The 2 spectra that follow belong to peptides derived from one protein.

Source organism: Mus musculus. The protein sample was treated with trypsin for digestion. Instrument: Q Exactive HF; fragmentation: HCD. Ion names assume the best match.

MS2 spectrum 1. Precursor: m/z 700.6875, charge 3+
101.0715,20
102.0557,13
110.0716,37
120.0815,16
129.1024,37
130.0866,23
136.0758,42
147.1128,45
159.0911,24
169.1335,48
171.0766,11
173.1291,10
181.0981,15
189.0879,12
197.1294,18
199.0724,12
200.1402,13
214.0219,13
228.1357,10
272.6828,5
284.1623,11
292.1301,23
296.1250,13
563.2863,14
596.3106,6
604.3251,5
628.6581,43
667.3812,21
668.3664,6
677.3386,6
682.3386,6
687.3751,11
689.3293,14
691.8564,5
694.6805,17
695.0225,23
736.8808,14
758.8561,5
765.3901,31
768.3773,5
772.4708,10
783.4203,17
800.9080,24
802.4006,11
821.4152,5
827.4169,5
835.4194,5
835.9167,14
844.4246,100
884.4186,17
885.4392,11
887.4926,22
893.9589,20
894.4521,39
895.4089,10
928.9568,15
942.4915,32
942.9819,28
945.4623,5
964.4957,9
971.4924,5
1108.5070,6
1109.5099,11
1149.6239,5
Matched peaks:
y1 +K 147.1128
y4++ +RQL 272.6828
y6 +LD 772.4708
y7 +D 887.4926
y9 +YV 1149.6239
y12++ +HDA 736.8808
y13++ +G 765.3901
y14++ +A 800.9080
y15++ +S 844.4246
y16++ +V 893.9589
y16+++ 596.3106
y17++ +P 942.4915
y17+++ 628.6581
y1-H2O 129.1024
y1-NH3 130.0866
y15-H2O++ 835.4194
y15-NH3++ 835.9167
y16-NH3++ 885.4392
b2-H2O 199.0724
b3-H2O 296.1250
a1 102.0557
a2 189.0879
precursor-H2O+++ 694.6805
int PV-CO 169.1335
int PV 197.1294
int SPV 284.1623
Imm-Q 101.0715
Imm-H 110.0716
Imm-Y 136.0758
Proposed peptide: ESPVSAGHDAYVDLDRQLK - very high, 99%

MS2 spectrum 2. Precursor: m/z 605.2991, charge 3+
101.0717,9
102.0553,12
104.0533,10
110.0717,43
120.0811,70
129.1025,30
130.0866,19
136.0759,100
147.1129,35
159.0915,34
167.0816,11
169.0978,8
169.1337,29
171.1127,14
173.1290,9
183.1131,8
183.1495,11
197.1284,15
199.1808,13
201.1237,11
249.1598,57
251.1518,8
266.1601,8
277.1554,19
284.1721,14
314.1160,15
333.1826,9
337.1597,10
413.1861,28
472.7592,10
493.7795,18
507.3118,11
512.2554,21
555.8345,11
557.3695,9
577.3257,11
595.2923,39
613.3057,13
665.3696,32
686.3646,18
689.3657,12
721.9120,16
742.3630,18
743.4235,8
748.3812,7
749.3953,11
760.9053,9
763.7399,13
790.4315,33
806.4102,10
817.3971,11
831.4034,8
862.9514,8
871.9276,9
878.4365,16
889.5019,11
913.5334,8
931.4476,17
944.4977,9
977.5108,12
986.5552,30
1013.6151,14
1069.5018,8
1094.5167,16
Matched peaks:
y1 +K 147.1129
y2 +H 284.1721
y6 686.3646
y7 +M 817.3971
y8 +N 931.4476
y9 +Y 1094.5167
b2 +YI 277.1554
y1-H2O 129.1025
y1-NH3 130.0866
y2-H2O 266.1601
a2 249.1598
Imm-M 104.0533
Imm-H 110.0717
Imm-Y 136.0759
Imm-W 159.0915
Proposed peptide: YIVSAWYNMGMTLHK - very high, 99%

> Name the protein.
Protein Hook homolog 3 (Hook3, Q8BUK6).

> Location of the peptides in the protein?
ESPVSAGHDAYVDLDRQLK (161-179), YIVSAWYNMGMTLHK (664-678).

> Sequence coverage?
Together they cover 34 out of 718 residues (5%).